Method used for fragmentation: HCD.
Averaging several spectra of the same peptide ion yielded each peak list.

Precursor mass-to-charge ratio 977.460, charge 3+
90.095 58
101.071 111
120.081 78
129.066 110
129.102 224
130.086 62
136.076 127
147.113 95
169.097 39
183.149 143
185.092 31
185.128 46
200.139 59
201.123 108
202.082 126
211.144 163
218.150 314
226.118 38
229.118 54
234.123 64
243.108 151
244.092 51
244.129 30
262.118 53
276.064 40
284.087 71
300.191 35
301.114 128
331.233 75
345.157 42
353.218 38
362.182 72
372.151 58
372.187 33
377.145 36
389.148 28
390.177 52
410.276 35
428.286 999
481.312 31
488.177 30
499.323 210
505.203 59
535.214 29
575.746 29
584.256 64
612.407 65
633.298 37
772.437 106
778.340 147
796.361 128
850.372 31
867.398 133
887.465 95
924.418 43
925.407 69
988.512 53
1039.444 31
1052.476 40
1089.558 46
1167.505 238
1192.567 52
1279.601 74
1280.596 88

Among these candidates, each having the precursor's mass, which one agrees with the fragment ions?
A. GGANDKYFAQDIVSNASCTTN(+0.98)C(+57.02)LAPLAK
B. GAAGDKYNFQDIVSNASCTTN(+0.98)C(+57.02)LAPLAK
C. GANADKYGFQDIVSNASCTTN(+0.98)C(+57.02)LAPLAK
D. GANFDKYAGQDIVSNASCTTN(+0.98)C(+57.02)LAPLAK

D
Matched fragment ions of the b and y series: 17 for A, 19 for B, 19 for C and 24 for D.

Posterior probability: 99%
Assigned peaks: y1 = 147.113, y2 = 218.150, y3 = 331.233, y4 = 428.286, y5 = 499.323, y6 = 612.407, y7 = 772.437, y8 = 887.465, y9 = 988.512, y10 = 1089.558, y11 = 1192.567, y12 = 1279.601, b2 = 129.066, b3 = 243.108, b4 = 390.177, b5 = 505.203, b6 = 633.298, b7 = 796.361, b8 = 867.398, b9 = 924.418, b10 = 1052.476, b11 = 1167.505, b11^2 = 584.256, b12 = 1280.596, y1-18 = 129.102, y1-17 = 130.086, y2-18 = 200.139, y2-17 = 201.123, y4-18 = 410.276, b5-17 = 488.177, b8-17 = 850.372, b11-17^2 = 575.746, a2 = 101.071, a4 = 362.182, AP internal = 169.097, PL-28 internal = 183.149, LA internal = 185.128, SN internal = 202.082, PL internal = 211.144, DI internal = 229.118, NF-28 internal = 234.123, QD internal = 244.092, DK internal = 244.129, NF internal = 262.118, N(+0.98)C(+57.02) internal = 276.064, IVS internal = 300.191, GQD internal = 301.114, C(+57.02)LA internal = 345.157, APLA internal = 353.218, AGQD internal = 372.151, VSNA internal = 372.187, NFD internal = 377.145, N(+0.98)C(+57.02)L internal = 389.148, imm(F) = 120.081, imm(Y) = 136.076